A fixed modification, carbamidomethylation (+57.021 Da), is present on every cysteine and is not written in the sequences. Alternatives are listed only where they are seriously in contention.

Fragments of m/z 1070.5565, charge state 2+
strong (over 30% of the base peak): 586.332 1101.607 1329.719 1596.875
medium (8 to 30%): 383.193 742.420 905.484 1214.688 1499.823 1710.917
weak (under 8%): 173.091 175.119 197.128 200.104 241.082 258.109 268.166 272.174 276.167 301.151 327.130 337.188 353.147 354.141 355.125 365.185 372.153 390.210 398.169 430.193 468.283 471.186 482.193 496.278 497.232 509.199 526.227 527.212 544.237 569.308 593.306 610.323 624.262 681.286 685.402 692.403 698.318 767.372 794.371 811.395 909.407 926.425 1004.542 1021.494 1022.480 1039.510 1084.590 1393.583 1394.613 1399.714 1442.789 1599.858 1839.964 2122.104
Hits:
1) TAQENPGIDIPVYGVPVNTR | high
Mods: none; Monoisotopic mass: 2139.0960 Da; Bonds covered: 16 of 19; Observed mass: 2139.098 Da; Residues the ladder does not order: T1-A2, P11-V12, P16-V17
Fragment matches: b2+ (173.091) | y1+ (175.119) | internal PV (197.128) | internal AQ (200.104) | internal QE (258.109) | internal PGI (268.166) | y2+ (276.167) | b3+ (301.151) | internal QEN-H2O (354.141) | internal QEN (372.153) | internal PGID (383.193) | y3+ (390.210) | internal ENPG (398.169) | b4+ (430.193) | internal PGIDI (496.278) | b5-H2O+ (526.227) | b5-NH3+ (527.212) | b5+ (544.237) | y5-NH3+ (569.308) | y5+ (586.332) | b6-NH3+ (624.262) | b7-NH3+ (681.286) | y6+ (685.402) | b7+ (698.318) | y7+ (742.420) | b8-NH3+ (794.371) | b8+ (811.395) | y8+ (905.484) | b9+ (926.425) | b10-H2O+ (1021.494) | b10-NH3+ (1022.480) | b10+ (1039.510) | y10-NH3+ (1084.590) | y10+ (1101.607) | y11+ (1214.688) | y12+ (1329.719) | y13+ (1442.789) | y14+ (1499.823) | y15+ (1596.875) | y16+ (1710.917) | y17+ (1839.964)

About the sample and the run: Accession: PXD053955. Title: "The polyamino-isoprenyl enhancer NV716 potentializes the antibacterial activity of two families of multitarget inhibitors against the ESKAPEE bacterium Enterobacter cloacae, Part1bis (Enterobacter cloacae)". The sample under study is from Enterobacter cloacae. Conditions of this sample: strain: ATCC 23355; material: cell lysate; extract: streptavidin enrichment of click-labelled proteins. Peptides were produced with trypsin as the protease. Acquisition was done on Q Exactive Plus. These are deconvoluted peaks, so an ion of higher charge, the precursor included, can appear at its 1+ m/z.